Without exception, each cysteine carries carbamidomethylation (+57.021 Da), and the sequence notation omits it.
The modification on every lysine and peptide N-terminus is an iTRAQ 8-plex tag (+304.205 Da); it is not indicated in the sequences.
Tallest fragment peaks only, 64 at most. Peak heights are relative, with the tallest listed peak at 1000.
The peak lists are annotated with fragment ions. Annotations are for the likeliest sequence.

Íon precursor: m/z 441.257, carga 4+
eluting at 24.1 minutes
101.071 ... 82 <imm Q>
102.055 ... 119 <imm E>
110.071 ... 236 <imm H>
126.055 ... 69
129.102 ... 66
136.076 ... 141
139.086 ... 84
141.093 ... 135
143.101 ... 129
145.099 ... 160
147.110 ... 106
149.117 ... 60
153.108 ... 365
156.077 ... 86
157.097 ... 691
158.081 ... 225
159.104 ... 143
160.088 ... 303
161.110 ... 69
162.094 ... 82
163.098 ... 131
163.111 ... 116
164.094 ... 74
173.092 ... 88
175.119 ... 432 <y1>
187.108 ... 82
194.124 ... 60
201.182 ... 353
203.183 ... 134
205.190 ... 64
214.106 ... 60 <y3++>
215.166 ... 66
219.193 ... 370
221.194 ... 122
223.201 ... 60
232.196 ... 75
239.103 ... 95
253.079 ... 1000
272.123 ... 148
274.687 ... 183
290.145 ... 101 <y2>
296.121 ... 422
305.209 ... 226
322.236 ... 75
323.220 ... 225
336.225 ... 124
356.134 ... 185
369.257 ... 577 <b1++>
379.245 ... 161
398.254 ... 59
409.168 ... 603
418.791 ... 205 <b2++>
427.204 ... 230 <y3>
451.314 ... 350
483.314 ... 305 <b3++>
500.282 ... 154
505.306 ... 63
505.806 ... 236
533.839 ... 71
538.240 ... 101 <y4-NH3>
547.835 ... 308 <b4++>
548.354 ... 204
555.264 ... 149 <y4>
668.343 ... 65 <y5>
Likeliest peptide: KVEELQHDR
Confidence in the match: 0.99
Explained intensity: 24%; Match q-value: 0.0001; Protein: Staphylococcal nuclease domain-containing protein 1 (C7M84_008091, A0A423TAD8); Location: 989-997; Taxon: Penaeus vannamei; Cleavage: one end was not made by the enzyme

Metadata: The biological material was derived from Penaeus vannamei. Experimental condition: material: hepatopancreas; treatment: white spot syndrome virus infection; time: 12 h post infection. Peptides were produced with trypsin as the protease. Instrument of acquisition: Q Exactive HF.